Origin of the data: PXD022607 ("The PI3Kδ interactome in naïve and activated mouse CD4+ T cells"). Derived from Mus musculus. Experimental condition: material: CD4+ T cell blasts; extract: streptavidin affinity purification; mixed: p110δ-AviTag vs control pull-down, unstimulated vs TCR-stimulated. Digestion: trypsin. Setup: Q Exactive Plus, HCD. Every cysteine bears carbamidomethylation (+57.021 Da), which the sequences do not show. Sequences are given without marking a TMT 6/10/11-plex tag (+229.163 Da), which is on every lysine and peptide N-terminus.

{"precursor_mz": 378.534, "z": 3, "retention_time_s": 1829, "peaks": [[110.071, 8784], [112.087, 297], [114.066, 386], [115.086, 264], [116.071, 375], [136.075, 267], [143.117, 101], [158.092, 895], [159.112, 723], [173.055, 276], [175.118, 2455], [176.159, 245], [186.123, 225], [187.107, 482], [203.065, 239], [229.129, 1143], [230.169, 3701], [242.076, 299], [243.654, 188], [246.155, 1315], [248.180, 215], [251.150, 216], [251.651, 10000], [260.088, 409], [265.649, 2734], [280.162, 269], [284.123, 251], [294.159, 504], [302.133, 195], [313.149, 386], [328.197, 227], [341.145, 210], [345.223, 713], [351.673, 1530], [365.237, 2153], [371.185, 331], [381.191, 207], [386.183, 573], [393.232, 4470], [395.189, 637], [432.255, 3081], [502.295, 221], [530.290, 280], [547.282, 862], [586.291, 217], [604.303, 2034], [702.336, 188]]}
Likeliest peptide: YHGDSVAR
Reliability: confident
Other candidates: none in contention
Monoisotopic mass: 1132.5828 Da | Share of listed intensity explained: 76% | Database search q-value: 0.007 | Protein's organism: Mus musculus
Labelled peaks:
* 110.07 = imm H
* 112.09 = imm R-17
* 136.08 = imm Y
* 158.09 = y(1)-17
* 159.11 = internal SV-28
* 173.06 = internal GD
* 175.12 = y(1)
* 187.11 = internal SV
* 203.07 = internal DS
* 229.13 = y(2)-17
* 230.17 = cleaved tag
* 242.08 = internal GDS-18
* 246.16 = y(2)
* 260.09 = internal GDS
* 265.65 = b(2)^2
* 284.12 = internal DSV-18
* 294.16 = b(3)^2
* 302.13 = internal DSV
* 328.20 = y(3)-17
* 345.22 = y(3)
* 351.67 = b(4)^2
* 365.24 = a(1)
* 371.19 = y(7)^2
* 386.18 = b(5)-18^2
* 393.23 = b(1)
* 395.19 = b(5)^2
* 432.26 = y(4)
* 502.30 = a(2)
* 530.29 = b(2)
* 547.28 = y(5)
* 586.29 = y(6)-18
* 604.30 = y(6)
* 702.34 = b(4)